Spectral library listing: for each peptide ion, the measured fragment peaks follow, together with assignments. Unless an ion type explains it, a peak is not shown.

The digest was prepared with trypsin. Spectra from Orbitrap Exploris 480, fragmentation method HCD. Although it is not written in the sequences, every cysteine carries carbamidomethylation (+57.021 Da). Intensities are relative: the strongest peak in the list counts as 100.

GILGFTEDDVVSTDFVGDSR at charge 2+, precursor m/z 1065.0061
120.079	31	imm(F)
143.116	29	a2
171.111	28	b2
175.117	13	y1
262.148	100	y2
284.193	10	b3
341.215	16	b4
434.195	41	y4
461.144	9	internal TEDD
533.262	19	y5
680.324	45	y6
795.353	15	y7
896.395	15	y8
897.396	16	y8 isotope
983.427	100	y9
1082.501	86	y10
1181.560	24	y11
1296.588	30	y12
1411.618	31	y13
1540.653	27	y14
1641.704	36	y15
1845.785	15	y17
Probability: 99%

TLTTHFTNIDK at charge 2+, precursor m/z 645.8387
129.100	26	y1-H2O
130.085	28	y1-NH3
147.111	38	y1
187.142	100	a2
215.136	43	b2
262.136	33	y2
340.157	8	internal TTH
363.160	11	internal FTN
437.720	25	y7^2
488.244	16	y8^2
538.765	16	y9^2
590.308	19	y5
737.377	25	y6
874.440	22	y7
899.432	11	b8-NH3
916.448	14	b8
975.484	18	y8
1076.531	28	y9
Probability: 99%